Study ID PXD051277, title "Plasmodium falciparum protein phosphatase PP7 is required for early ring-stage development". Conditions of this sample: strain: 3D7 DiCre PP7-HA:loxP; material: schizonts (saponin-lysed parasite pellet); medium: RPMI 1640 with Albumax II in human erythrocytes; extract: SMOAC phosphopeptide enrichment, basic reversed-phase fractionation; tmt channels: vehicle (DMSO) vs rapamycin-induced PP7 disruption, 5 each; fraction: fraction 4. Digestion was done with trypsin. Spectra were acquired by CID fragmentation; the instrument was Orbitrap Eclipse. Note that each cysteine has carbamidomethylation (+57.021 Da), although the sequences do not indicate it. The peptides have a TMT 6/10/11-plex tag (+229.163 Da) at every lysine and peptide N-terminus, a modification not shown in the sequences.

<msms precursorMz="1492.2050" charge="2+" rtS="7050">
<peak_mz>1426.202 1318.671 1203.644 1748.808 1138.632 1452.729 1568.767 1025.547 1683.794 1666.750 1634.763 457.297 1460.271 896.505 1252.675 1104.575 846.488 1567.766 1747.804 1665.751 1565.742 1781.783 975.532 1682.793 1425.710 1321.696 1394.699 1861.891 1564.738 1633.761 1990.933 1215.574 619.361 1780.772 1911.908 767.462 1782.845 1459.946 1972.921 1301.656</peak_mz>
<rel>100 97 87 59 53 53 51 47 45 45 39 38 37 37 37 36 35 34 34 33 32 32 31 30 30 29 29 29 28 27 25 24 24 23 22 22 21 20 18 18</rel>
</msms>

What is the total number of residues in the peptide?
21 amino acid residues.

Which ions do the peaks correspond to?
  619.361 y3
  846.488 y5
  975.532 y6
  1104.575 y7
  1203.644 y8
  1318.671 y9
  1564.738 y11
  457.297 b2
  767.462 b5
  896.505 b6
  1025.547 b7
  1138.632 b8
  1252.675 b9
  1665.751 b12
  1780.772 b13
  1633.761 y12-H3PO4
  1747.804 y13-H3PO4
  1321.696 b10-H3PO4
  1452.729 b11-H3PO4
  1567.766 b12-H3PO4
  1682.793 b13-H3PO4
  1565.742 y11 13C
  1568.767 b12-H3PO4 13C
  1634.763 y12-H3PO4 13C
  1666.750 b12 13C
  1683.794 b13-H3PO4 13C
  1748.808 y13-H3PO4 13C
  1781.783 b13 13C

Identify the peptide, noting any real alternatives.
NIPNVEEINS(+79.97)MDDVEENINEK
Confidence: secure
Alternative assignments: none

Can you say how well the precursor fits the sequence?
Since the calculated m/z is 1492.2040, the error works out to +0.6 ppm.